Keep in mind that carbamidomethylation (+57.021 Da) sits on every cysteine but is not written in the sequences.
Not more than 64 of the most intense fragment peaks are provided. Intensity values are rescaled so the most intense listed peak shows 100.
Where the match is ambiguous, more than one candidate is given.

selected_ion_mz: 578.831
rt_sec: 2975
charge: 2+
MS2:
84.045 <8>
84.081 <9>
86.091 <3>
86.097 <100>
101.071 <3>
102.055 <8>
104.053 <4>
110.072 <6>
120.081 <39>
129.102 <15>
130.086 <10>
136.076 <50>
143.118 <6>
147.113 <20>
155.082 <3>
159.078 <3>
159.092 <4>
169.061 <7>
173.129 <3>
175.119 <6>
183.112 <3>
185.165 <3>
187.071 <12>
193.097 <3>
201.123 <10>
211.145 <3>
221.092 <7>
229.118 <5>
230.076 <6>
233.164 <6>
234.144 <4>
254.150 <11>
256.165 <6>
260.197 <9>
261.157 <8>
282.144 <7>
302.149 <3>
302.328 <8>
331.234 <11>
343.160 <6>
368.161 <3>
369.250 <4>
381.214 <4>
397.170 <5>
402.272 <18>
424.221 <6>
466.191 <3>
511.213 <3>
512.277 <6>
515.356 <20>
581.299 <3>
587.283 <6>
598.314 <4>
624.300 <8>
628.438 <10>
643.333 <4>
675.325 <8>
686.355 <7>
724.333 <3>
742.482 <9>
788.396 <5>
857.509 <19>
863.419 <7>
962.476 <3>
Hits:
1. EGIDNILAAIK	high, 99%
Theoretical neutral mass: 1155.6499 Da
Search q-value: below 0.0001
Residues whose order the peaks leave open: E1-G2
Peak annotations:
Imm-E-H2O: 84.045
Imm-K-NH3: 84.081
Imm-L/I: 86.097
a1: 102.055
y1-H2O: 129.102
y1-NH3: 130.086
y1: 147.113
a2: 159.078
b2-H2O: 169.061
b2: 187.071
internal ID-CO: 201.123
internal ID: 229.118
internal DN: 230.076
internal LAA: 256.165
y2: 260.197
b3-H2O: 282.144
y3: 331.234
internal IDN: 343.160
internal ILAA: 369.250
b4-H2O: 397.170
y4: 402.272
b5-H2O: 511.213
y5: 515.356
b6-H2O: 624.300
y6: 628.438
y7: 742.482
y8: 857.509

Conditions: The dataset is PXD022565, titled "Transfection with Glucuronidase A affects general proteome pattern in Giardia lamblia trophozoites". Species sampled: Giardia duodenalis assemblage B. Sample conditions: strain: WBC6; material: trophozoites; genotype: wild type (untransfected); medium: modified TYI-S-33. Proteins were subjected to digestion with trypsin. Instrument = Q Exactive HF; fragmentation = HCD.